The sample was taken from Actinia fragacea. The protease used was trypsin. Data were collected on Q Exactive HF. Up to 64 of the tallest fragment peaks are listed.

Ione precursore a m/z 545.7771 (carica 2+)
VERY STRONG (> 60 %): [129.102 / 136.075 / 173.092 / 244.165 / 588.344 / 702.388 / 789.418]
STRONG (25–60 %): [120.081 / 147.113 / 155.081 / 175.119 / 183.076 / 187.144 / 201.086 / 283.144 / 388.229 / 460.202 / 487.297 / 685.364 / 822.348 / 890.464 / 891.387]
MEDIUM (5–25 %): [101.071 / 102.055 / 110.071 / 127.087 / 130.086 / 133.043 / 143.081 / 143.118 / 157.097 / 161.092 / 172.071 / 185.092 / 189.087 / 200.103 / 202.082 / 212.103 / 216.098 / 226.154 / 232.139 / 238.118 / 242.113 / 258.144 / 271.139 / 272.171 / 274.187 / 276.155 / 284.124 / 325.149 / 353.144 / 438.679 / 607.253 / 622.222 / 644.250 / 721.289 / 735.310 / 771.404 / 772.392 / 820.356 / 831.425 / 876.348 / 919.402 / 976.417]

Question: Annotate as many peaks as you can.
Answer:
| m/z | ion |
|---|---|
| 175.119 | y1 |
| 274.187 | y2 |
| 388.229 | y3 |
| 487.297 | y4 |
| 588.344 | y5 |
| 702.388 | y6 |
| 789.418 | y7 |
| 890.464 | y8 |
| 201.086 | b2 |
| 685.364 | y6-NH3 |
| 771.404 | y7-H2O |
| 772.392 | y7-NH3 |
| 183.076 | b2-H2O |
| 284.124 | b3-H2O |
| 102.055 | a1 |
| 173.092 | a2 |
| 161.092 | internal-TS-CO |
| 189.087 | internal-TS |
| 202.082 | internal-SN |
| 216.098 | internal-NT |

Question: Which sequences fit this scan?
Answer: EATSNTVNVR, very high

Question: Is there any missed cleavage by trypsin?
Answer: There are none.

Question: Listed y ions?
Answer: y1, y2, y3, y4, y5, y6, y7 and y8.